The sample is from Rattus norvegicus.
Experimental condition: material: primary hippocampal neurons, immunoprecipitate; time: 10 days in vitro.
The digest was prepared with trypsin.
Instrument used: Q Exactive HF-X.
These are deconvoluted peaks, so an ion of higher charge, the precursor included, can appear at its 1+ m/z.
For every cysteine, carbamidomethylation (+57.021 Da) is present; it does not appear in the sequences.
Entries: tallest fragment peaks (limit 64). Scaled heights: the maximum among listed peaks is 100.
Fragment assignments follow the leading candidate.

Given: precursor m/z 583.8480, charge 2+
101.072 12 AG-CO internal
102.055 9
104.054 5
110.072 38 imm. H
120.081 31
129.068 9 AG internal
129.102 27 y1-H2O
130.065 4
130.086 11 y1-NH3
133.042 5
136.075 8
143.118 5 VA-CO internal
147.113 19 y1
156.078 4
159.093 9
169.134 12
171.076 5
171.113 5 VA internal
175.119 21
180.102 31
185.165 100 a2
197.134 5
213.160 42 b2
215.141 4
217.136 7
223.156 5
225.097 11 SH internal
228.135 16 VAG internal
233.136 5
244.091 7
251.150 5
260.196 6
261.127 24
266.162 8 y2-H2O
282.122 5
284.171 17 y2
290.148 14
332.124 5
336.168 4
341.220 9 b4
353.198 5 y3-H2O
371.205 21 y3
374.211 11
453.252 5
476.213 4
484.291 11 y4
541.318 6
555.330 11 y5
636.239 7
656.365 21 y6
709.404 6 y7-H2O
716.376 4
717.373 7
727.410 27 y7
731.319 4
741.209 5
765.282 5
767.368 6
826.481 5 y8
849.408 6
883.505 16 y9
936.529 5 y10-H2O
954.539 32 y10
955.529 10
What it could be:
1. LVAGVATALSHK - confident, 99%
Modifications: none
Molecular formula: C52H91N15O15
Mass error: -0.4 ppm
Share of listed intensity explained: 60%
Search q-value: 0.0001
Observed mass: 1165.681 Da
Order taken from the database: L1-V2